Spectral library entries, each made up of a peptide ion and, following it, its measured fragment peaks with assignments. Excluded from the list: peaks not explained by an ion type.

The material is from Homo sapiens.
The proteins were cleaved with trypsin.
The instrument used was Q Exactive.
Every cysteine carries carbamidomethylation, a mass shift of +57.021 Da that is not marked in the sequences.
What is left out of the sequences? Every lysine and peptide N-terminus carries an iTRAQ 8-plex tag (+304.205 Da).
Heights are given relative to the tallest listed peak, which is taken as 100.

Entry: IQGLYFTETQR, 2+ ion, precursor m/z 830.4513
101.071, 18 = immonium Q
136.076, 49 = immonium Y
158.093, 16 = y_1-NH3
175.119, 81 = y_1
390.299, 30 = a_1
404.225, 30 = y_3
418.294, 100 = b_1
546.353, 23 = b_2
603.379, 16 = b_3
716.450, 14 = b_4
781.379, 15 = y_6
944.445, 24 = y_7
1114.550, 32 = y_9
1225.589, 15 = y_10-NH3
1242.612, 38 = y_10
Confidence in the match: 0.99

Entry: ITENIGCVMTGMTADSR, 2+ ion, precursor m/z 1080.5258
158.093, 11 = y_1-NH3
175.119, 33 = y_1
245.124, 8 = y_2-NH3
262.151, 100 = y_2
305.209, 40 = whole tag
390.298, 21 = a_1
418.293, 91 = b_1
501.330, 8 = b_2-H2O
519.341, 9 = b_2
648.386, 12 = b_3
737.317, 8 = y_7
762.427, 29 = b_4
875.511, 8 = b_5
969.406, 7 = y_9
1285.535, 18 = y_12
1742.737, 14 = y_16
Confidence in the match: 0.99

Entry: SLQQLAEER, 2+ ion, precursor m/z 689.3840
112.087, 11 = immonium R-NH3
158.092, 16 = y_1-NH3
175.119, 100 = y_1
287.136, 12 = y_2-NH3
304.161, 66 = y_2
305.209, 31 = whole tag
392.241, 33 = b_1
477.330, 11 = a_2
487.314, 9 = b_2-H2O
504.241, 13 = y_4
505.323, 14 = b_2
617.325, 10 = y_5
633.385, 16 = b_3
680.375, 10 = parent-H2O++
680.878, 12 = parent-NH3++
745.382, 12 = y_6
761.442, 23 = b_4
873.438, 15 = y_7
986.518, 22 = y_8
Confidence in the match: 0.99

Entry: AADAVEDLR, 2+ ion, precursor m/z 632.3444
102.055, 7 = immonium E
112.087, 8 = immonium R-NH3
158.093, 15 = y_1-NH3
175.119, 65 = y_1
271.176, 11 = y_2-NH3
288.203, 100 = y_2
305.208, 19 = whole tag
376.246, 24 = b_1
562.310, 19 = b_3
702.372, 18 = y_6
732.419, 6 = b_5
888.436, 7 = y_8
976.486, 10 = b_7
Confidence in the match: 0.99